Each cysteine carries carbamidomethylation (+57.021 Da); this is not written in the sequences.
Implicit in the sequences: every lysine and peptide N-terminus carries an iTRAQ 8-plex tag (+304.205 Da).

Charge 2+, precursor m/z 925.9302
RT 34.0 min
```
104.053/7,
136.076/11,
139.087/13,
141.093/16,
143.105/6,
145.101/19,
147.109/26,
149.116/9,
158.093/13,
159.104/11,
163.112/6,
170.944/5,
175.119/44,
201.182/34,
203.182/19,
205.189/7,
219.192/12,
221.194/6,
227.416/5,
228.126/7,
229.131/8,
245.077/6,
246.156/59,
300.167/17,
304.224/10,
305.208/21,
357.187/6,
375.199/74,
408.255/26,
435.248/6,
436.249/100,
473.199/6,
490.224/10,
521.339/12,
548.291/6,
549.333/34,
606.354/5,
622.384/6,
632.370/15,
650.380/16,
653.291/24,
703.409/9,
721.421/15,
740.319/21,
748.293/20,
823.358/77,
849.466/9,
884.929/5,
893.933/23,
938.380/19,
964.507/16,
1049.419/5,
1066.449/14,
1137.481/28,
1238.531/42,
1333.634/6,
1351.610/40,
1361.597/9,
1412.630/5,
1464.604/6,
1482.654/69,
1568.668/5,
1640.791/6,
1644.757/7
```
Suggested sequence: MLTAQDM[Oxidation]SYDEAR
Chance of being right: 0.99
Modified residues: oxidation on M7
Molecular formula: C69[13C]7H123N20[15N]O28S2
Precursor mass error: -1.9 ppm
Intensity explained: 65%
Bonds covered: 12 of 12
Protein: Spectrin beta chain (SPTBN1, A0A8C2XT25)
Position in protein: 1332-1344
Matched peaks:
175.119  y(1) +R
246.156  y(2) +A
375.199  y(3) +E
490.224  y(4) +D
653.291  y(5) +Y
740.319  y(6) +S
436.249  b(1) +M
549.333  b(2) +L
650.380  b(3) +T
721.421  b(4) +A
849.466  b(5) +Q
964.507  b(6) +D
158.093  y(1)-NH3
229.131  y(2)-NH3
357.187  y(3)-H2O
473.199  y(4)-NH3
823.358  y(7)-CH4SO
938.380  y(8)-CH4SO
1137.481  y(10)-CH4SO
1238.531  y(11)-CH4SO
1351.610  y(12)-CH4SO
632.370  b(3)-H2O
703.409  b(4)-H2O
408.255  a(1)
521.339  a(2)
622.384  a(3)
893.933  precursor-CH4SO++
245.077  int(DE)
104.053  imm(M)
136.076  imm(Y)

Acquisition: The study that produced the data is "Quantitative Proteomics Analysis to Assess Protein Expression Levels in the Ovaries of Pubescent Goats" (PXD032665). The analysed material came from Capra hircus. Recorded for this sample: strain: Anhui white goat; material: ovary; itraq mix: prepubertal and pubertal ovaries. Proteolysis was carried out with trypsin. Mass spectrometer: Q Exactive HF.